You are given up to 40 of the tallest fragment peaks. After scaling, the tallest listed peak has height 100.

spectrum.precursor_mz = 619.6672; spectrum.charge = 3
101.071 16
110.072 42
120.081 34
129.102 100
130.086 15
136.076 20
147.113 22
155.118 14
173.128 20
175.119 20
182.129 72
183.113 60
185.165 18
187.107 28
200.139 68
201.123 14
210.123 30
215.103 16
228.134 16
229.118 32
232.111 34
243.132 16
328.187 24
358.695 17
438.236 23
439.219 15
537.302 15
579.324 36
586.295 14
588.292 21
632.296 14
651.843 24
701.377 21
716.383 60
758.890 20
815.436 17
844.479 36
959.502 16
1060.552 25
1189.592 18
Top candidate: QVIDVLETDKHFREK
Assignment confidence: 0.99
Also possible: none
Molecular formula: C82H133N23O26; Calculated monoisotopic mass: 1855.9792 Da; Protein match: Nucleobindin-2 (NUCB2, P80303); Residues: 60-74; Species: Homo sapiens; Neutral mass: 1855.980 Da; Residues whose order the peaks leave open: Q1-V2, F12-E14
Assigned peaks:
- 129.102: y1-H2O
- 200.139: a2
- 716.383: y5
- 110.072: imm(H)
- 579.324: y4
- 844.479: y6
- 120.081: imm(F)
- 229.118: internal ID
- 210.123: b2-H2O
- 187.107: internal DV-CO
- 1060.552: y8
- 328.187: internal VID
- 651.843: y10^2
- 438.236: b4-H2O
- 147.113: y1
- 701.377: y11^2
- 758.890: y12^2
- 1189.592: y9
- 815.436: y13^2
- 358.695: y5^2
- 228.134: b2
- 959.502: y7
- 101.071: a1
- 243.132: internal LE
- 215.103: internal DV
- 130.086: y1-NH3
- 439.219: b4-NH3
- 537.302: b5-H2O
- 586.295: y9-H2O^2
- 201.123: internal ID-CO

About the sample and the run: The sample was sourced from Homo sapiens. Sample conditions: material: primary fibroblasts; treatment: interleukin 1-beta; extract: cytoplasmic fraction; method: Q Exactive, data-dependent, label-free. Digestion was done with trypsin. Fragment ions were generated by HCD.